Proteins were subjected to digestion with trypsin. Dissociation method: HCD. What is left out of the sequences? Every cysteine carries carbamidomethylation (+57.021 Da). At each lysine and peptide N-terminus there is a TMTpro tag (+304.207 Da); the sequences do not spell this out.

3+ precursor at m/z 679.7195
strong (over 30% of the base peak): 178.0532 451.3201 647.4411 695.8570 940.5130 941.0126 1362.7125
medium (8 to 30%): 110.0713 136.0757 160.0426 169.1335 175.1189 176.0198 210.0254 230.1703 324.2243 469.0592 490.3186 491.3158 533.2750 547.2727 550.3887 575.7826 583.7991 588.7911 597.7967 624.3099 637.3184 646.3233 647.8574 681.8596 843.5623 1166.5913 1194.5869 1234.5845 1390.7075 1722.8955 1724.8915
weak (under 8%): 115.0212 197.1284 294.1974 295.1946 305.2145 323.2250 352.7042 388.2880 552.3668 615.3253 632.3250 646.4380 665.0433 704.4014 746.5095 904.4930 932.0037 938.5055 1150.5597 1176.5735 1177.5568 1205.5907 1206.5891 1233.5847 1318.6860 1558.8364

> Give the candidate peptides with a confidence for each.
{"QRDQTCTPVPVK": "99%"}

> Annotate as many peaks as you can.
295.1946 (b2^2); 305.2145 (tag ion); 324.2243 (y3^2); 352.7042 (b3^2); 451.3201 (y1); 547.2727 (b6^2); 550.3887 (y2); 588.7911 (b7-18^2); 597.7967 (b7^2); 637.3184 (b8-18^2); 646.3233 (b8^2); 647.4411 (y3); 695.8570 (b9^2); 704.4014 (b3); 746.5095 (y4); 843.5623 (y5); 1166.5913 (a7); 1176.5735 (b7-18); 1177.5568 (b7-17); 1194.5869 (b7); 1362.7125 (a9); 1390.7075 (b9)

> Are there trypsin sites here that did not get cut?
After R2; 1 in total.

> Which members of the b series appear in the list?
b2, b3, b6, b7, b8 and b9.

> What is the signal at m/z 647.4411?
Peak m/z 647.4411 -> y3: the last 3 residues (PVK), charge 1+.

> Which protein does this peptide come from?
Dihydropyrimidinase (Dpys, Q9EQF5, Mus musculus), residues 478 to 489.